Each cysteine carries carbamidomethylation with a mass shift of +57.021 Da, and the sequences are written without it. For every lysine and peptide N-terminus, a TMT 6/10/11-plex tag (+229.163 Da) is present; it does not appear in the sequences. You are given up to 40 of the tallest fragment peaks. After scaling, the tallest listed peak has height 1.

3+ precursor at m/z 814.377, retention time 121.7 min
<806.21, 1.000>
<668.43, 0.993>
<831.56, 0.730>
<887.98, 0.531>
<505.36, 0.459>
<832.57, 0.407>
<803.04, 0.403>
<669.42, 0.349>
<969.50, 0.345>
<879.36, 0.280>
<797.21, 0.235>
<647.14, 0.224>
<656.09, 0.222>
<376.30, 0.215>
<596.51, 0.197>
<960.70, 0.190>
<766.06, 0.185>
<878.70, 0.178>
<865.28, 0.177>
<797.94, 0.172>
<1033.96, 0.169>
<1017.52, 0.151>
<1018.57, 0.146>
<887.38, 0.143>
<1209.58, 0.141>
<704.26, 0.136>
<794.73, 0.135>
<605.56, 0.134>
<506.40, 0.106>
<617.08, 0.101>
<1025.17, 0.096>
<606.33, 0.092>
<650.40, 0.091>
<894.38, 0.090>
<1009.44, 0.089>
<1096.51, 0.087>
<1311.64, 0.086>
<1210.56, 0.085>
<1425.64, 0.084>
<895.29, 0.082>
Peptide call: CSECQDSLTNWYYEK, probability 99%
PTMs: only the fixed ones; Chemical formula: C100[13C]8H159N23[15N]2O35S2; From protein: LIM domain kinase 2 (LIMK2, P53671)
Marked peaks:
376.30,y1
505.36,y2
506.40,y2 iso1
596.51,b8-H2O++
605.56,b8++
617.08,y7++
650.40,y3-H2O
656.09,b9++
668.43,y3
669.42,y3 iso1
806.21,b11++
831.56,y4
832.57,y4 iso1
887.38,b12++
894.38,b5
1009.44,b6
1017.52,y5
1096.51,b7
1209.58,b8
1210.56,b8 iso1

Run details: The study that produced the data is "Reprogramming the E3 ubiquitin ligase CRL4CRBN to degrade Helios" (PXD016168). The sample was sourced from Homo sapiens. Recorded for this sample: run type: fraction series; strain: Jurkat; material: cells; health: T-cell acute lymphoblastic leukemia cell line; time: 4 hours; tmt channels: vehicle (DMSO) x3, ALV1 1 µM, ALV2 1 µM; fraction: 11. Digestion of the proteins employed trypsin. The instrument in this experiment was Orbitrap Fusion Lumos; ions were fragmented by CID. Fragments were measured at unit resolution, so match them within 0.5 m/z.